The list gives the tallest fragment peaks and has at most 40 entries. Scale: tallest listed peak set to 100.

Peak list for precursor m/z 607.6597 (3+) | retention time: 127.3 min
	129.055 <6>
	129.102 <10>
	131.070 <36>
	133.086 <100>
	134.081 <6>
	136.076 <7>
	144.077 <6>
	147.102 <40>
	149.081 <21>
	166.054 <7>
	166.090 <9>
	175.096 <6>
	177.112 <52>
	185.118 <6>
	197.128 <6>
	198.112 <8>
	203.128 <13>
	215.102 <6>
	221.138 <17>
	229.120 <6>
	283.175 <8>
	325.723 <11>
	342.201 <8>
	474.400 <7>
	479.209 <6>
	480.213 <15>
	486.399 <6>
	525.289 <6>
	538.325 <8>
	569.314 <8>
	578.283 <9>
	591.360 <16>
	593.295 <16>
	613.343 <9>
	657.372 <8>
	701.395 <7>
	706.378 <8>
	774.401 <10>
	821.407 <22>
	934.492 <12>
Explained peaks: 166.054 -> y1 +M(+15.99), 480.213 -> y4 +KGE, 593.295 -> y5 +I, 706.378 -> y6 +I, 821.407 -> y7 +D, 934.492 -> y8 +L, 215.102 -> b2 +VD, 578.283 -> b5 +SYL, 774.401 -> b7 +PV, 613.343 -> y11-H2O²⁺, 342.201 -> internal ILD, 479.209 -> internal DSYL, 538.325 -> internal PVILD, 136.076 -> Y immonium
Shortlist: {"VDSYLPVILDIIKGEM(+15.99)": "99%"}
PTMs: oxidation on M16
Formula: C83H137N17O26S
Monoisotopic mass: 1819.9641 Da
Precursor error: -3.8 ppm
Share of listed intensity explained: 25%
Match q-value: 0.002
Order taken from the database: V1-D2, S3-L5, P6-V7, K13-E15

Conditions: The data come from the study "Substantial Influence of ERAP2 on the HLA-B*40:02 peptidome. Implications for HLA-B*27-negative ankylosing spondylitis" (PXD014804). Organism: Homo sapiens. Recorded for this sample: strain: HMy2.C1R transfected with HLA-B*40:02; material: B lymphoblastoid cells; extract: HLA class I-bound peptides (W6/32 immunoaffinity, acid elution). Protease: none. Spectra from Q Exactive, fragmentation method HCD.